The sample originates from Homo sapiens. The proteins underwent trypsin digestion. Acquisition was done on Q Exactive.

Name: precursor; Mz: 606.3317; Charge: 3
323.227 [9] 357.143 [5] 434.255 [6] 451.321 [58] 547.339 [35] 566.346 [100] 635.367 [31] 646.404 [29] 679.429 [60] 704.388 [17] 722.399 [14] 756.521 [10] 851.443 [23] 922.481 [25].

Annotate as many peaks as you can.
451.321: y1 | 566.346: y2 | 679.429: y3 | 635.367: b4 | 722.399: b5 | 851.443: b6 | 922.481: b7 | 704.388: b5-H2O

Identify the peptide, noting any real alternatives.
(tmtpro)-GSVSSEASELDK(tmtpro), firm

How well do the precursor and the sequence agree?
Calc. m/z 606.3310, error +1.2 ppm.

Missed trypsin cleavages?
None were missed.

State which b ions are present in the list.
b4, b5, b6 and b7.

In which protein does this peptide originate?
E3 ubiquitin-protein ligase DTX3L (DTX3L, Q8TDB6), residues 544 to 555.